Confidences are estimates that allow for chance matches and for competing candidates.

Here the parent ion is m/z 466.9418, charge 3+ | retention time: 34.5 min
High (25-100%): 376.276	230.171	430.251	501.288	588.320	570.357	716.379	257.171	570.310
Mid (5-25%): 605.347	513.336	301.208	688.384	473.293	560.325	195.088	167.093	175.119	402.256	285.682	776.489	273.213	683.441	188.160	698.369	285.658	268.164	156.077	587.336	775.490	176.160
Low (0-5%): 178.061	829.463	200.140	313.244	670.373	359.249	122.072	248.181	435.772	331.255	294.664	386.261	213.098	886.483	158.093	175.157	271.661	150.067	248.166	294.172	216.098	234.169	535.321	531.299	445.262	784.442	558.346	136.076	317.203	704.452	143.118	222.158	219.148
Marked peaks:
167.093 → int. GH-CO
195.088 → int. GH
216.098 → int. SQ
230.171 → tag ion
257.171 → y2++
273.213 → a1+
285.682 → y3++
301.208 → b1+
359.249 → y1-NH3+
376.276 → y1+
402.256 → a2+
430.251 → b2+
473.293 → a3+
501.288 → b3+
513.336 → y2+
560.325 → a4+
570.310 → b4-H2O+
570.357 → y3+
588.320 → b4+
683.441 → y4+
688.384 → a5+
698.369 → b5-H2O+
716.379 → b5+
829.463 → b6+
886.483 → b7+
Match: (tmt)-AEASQLGHK(tmt)
Posterior probability: 99%
Modified residues: a TMT 6/10/11-plex tag on the N-terminus and a TMT 6/10/11-plex tag on K9; Monoisotopic mass: 1397.8033 Da; Error: +0.2 ppm; Matched intensity: 78%; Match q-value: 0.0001; Taxon: Mus musculus; Neutral mass: 1397.804 Da; Residues the ladder does not order: none

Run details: Taxon: Mus musculus. Sample conditions: material: liver. For digestion, trypsin was used. The measurements were made on Q Exactive HF.